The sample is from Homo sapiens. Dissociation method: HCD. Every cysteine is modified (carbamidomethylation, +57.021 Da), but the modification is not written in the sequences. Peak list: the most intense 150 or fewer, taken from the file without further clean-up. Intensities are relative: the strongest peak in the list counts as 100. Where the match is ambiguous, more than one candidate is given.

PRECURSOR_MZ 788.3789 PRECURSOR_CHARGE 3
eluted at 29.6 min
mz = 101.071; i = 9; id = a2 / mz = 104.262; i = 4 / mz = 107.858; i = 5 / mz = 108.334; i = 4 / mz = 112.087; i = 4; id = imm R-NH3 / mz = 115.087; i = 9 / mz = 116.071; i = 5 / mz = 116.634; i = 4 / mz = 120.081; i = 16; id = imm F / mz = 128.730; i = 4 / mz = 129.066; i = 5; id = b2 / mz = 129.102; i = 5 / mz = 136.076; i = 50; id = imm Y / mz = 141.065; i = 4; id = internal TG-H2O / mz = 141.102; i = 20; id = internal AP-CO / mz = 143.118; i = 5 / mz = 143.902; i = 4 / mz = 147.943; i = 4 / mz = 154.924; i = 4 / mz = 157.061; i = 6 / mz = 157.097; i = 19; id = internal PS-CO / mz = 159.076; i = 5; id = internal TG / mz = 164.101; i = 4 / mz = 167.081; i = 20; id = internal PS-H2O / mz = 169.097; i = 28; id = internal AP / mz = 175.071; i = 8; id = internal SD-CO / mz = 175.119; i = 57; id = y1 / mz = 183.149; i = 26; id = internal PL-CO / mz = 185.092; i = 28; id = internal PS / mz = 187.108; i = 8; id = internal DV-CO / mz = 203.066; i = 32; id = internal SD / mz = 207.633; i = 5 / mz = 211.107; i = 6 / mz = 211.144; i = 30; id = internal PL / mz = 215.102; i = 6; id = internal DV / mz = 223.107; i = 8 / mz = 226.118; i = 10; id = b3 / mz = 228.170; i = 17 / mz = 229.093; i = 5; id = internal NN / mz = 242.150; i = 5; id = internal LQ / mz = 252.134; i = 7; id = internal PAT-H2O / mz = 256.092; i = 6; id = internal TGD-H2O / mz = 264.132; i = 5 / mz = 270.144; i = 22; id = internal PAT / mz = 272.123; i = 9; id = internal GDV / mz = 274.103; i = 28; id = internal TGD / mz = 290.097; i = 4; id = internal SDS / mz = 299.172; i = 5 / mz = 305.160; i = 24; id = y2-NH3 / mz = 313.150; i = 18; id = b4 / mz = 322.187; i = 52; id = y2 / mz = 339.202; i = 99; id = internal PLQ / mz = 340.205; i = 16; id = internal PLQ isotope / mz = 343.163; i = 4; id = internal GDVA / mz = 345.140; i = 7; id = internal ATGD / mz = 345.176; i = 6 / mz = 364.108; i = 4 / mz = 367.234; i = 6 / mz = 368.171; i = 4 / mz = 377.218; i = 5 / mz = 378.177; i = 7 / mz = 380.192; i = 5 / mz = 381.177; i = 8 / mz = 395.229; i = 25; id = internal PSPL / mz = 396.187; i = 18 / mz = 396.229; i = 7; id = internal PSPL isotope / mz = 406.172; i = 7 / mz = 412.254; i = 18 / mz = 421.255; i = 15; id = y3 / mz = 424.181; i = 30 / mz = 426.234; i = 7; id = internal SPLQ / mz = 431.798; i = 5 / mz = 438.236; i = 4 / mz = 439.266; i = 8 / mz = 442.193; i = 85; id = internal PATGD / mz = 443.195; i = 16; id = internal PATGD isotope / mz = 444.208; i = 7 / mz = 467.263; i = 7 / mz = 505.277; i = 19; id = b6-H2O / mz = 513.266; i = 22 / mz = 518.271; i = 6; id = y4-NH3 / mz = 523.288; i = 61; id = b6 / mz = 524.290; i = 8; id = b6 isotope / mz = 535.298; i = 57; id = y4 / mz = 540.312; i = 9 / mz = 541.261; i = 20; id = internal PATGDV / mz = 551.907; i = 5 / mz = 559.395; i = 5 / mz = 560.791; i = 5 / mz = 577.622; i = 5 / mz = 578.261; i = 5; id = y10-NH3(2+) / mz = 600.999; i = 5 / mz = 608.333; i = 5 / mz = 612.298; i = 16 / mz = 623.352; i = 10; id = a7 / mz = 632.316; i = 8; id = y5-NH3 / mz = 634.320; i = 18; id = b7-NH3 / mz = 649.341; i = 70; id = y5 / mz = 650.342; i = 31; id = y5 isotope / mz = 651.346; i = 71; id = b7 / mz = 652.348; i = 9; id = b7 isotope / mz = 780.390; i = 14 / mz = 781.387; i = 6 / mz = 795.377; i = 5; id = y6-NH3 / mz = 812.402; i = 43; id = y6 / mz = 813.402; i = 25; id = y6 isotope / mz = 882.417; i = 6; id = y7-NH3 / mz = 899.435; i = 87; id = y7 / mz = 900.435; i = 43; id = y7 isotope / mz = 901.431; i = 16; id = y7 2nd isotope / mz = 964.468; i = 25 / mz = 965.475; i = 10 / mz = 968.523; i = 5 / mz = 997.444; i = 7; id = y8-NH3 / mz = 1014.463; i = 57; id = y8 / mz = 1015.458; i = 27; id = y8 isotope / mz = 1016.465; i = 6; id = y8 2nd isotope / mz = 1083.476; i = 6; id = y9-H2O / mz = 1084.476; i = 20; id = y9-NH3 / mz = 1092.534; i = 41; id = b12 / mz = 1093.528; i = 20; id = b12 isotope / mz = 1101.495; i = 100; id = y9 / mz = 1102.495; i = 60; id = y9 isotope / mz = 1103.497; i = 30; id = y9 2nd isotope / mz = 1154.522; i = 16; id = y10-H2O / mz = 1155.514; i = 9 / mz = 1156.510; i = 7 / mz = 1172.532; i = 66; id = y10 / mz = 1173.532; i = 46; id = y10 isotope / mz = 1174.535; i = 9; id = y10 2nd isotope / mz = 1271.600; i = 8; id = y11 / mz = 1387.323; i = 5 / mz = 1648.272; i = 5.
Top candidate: GAPSPLQPATGDVASDSYNNVFR
Match confidence: firm, 99%
Could also be: nothing close
Mods: none | Chemical formula: C102H155N29O36 | Calculated monoisotopic mass: 2362.1190 Da | Precursor error: -1.7 ppm | Protein match: Klotho (KL, Q9UEF7) | Residues: 112-134 | Residues whose order the peaks leave open: G1-A2, P5-L6, P8-D12